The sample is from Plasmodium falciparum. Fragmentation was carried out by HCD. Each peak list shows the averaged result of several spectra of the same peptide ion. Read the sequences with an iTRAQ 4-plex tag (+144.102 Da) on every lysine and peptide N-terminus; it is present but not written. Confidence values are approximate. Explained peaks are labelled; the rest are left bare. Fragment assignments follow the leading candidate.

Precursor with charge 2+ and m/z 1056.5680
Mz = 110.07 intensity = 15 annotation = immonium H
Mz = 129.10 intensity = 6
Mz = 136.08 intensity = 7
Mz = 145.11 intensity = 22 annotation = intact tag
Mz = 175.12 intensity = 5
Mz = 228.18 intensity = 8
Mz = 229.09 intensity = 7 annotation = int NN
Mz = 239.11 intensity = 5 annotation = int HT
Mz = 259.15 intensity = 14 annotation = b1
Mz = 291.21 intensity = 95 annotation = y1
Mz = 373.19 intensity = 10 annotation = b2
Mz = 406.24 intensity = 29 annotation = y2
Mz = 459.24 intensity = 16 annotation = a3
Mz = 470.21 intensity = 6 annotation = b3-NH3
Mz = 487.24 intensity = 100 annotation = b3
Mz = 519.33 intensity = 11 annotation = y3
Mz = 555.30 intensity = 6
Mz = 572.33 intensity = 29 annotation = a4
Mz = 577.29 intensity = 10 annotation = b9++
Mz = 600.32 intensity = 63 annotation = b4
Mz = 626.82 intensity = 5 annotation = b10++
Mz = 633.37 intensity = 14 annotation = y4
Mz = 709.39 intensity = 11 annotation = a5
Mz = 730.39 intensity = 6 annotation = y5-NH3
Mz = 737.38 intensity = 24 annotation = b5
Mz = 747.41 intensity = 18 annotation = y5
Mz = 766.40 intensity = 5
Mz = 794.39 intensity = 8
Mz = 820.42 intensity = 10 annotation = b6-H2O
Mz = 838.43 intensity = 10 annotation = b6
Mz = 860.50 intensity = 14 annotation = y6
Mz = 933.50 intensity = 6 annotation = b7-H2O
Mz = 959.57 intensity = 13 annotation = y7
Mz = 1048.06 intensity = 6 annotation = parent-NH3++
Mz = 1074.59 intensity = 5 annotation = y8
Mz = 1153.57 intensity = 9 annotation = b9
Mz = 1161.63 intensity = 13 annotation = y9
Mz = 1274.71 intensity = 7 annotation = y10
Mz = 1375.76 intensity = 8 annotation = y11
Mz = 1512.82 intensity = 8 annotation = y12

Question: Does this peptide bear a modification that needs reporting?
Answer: No.

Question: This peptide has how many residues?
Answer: Peptide length = 16 residues.

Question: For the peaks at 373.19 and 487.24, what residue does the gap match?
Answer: Observed difference: 114.05. Matching residue: asparagine (N). Residue mass: 114.04.

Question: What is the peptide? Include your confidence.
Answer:
- NNNIHTLSDVLNNIDK	99%

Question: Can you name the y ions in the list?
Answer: y1, y2, y3, y4, y5, y6, y7, y8, y9, y10, y11 and y12.

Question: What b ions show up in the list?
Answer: b1, b2, b3, b4, b5, b6, b9 and b10.

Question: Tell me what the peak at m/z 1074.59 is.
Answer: m/z 1074.59 corresponds to y8, i.e. the last 8 residues (DVLNNIDK), charge 1+.